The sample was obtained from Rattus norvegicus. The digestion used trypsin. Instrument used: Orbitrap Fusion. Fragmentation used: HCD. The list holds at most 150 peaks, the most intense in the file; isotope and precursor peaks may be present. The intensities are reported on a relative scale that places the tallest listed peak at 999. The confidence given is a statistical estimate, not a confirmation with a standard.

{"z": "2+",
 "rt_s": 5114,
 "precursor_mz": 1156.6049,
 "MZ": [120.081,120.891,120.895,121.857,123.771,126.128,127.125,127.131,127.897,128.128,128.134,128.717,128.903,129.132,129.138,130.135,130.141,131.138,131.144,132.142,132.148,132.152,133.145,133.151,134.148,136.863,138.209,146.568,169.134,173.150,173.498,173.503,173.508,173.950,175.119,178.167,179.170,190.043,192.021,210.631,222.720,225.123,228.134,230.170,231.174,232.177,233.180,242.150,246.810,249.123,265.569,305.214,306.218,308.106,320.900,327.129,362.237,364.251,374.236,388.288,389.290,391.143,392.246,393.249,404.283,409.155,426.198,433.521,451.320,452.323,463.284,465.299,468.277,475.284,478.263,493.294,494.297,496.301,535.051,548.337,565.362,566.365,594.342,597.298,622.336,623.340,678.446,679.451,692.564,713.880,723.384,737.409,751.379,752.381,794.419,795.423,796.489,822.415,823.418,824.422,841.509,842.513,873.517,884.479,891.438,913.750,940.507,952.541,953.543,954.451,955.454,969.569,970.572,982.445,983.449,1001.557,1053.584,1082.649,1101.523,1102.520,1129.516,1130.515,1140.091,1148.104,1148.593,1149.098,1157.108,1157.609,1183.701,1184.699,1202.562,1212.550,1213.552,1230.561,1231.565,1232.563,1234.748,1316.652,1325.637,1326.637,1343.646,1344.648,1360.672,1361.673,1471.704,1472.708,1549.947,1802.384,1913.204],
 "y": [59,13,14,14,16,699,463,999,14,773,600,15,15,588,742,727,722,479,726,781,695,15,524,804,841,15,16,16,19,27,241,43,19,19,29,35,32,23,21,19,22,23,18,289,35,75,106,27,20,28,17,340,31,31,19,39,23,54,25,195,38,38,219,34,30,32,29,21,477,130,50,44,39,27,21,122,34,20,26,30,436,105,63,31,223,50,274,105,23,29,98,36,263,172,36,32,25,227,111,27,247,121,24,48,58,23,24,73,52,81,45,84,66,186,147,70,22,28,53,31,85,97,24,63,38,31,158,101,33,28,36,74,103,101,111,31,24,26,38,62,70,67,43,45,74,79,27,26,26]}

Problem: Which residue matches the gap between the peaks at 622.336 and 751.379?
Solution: The peaks are 129.043 apart, matching glutamate (E) with residue mass 129.043.

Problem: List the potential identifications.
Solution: {"(+304.21)-STEEAC(+57.02)FTLQYLNK(+304.21)": "confident"}

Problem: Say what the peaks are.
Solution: 120.081 is F immonium, 126.128 is reporter ion, 127.125 is reporter ion, 127.131 is reporter ion, 128.128 is reporter ion, 128.134 is reporter ion, 129.132 is reporter ion, 129.138 is reporter ion, 130.135 is reporter ion, 130.141 is reporter ion, 131.138 is reporter ion, 131.144 is reporter ion, 132.142 is reporter ion, 132.148 is reporter ion, 132.152 is reporter ion, 133.145 is reporter ion, 133.151 is reporter ion, 134.148 is reporter ion, 228.134 is int LN, 242.150 is int LQ, 249.123 is int FT, 305.214 is intact tag, 306.218 is intact tag isotope, 308.106 is int C(+57.02)F, 364.251 is a1, 391.143 is int C(+57.02)FT-H2O, 392.246 is b1, 393.249 is b1 isotope, 409.155 is int C(+57.02)FT, 451.320 is y1, 452.323 is y1 isotope, 465.299 is a2, 475.284 is b2-H2O, 493.294 is b2, 494.297 is b2 isotope, 548.337 is y2-NH3, 565.362 is y2, 566.365 is y2 isotope, 594.342 is a3, 622.336 is b3, 623.340 is b3 isotope, 678.446 is y3, 679.451 is y3 isotope, 723.384 is a4, 751.379 is b4, 752.381 is b4 isotope, 794.419 is a5, 795.423 is a5 isotope, 822.415 is b5, 823.418 is b5 isotope, 824.422 is b5 2nd isotope, 841.509 is y4, 842.513 is y4 isotope, 952.541 is y5-NH3, 953.543 is y5-NH3 isotope, 954.451 is a6, 955.454 is a6 isotope, 969.569 is y5, 970.572 is y5 isotope, 982.445 is b6, 983.449 is b6 isotope, 1082.649 is y6, 1101.523 is a7, 1102.520 is a7 isotope, 1129.516 is b7, 1130.515 is b7 isotope, 1148.104 is parent-NH3 2+, 1183.701 is y7, 1184.699 is y7 isotope, 1202.562 is a8, 1212.550 is b8-H2O, 1213.552 is b8-H2O isotope, 1230.561 is b8, 1231.565 is b8 isotope, 1232.563 is b8 2nd isotope, 1325.637 is b9-H2O, 1343.646 is b9, 1344.648 is b9 isotope, 1471.704 is b10, 1472.708 is b10 isotope

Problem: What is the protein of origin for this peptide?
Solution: Microtubule-associated protein 1B (Map1b, P15205), residues 377 to 390.

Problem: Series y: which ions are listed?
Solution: y1, y2, y3, y4, y5, y6 and y7.

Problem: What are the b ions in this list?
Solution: b1, b2, b3, b4, b5, b6, b7, b8, b9 and b10.

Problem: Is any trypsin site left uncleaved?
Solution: There are none.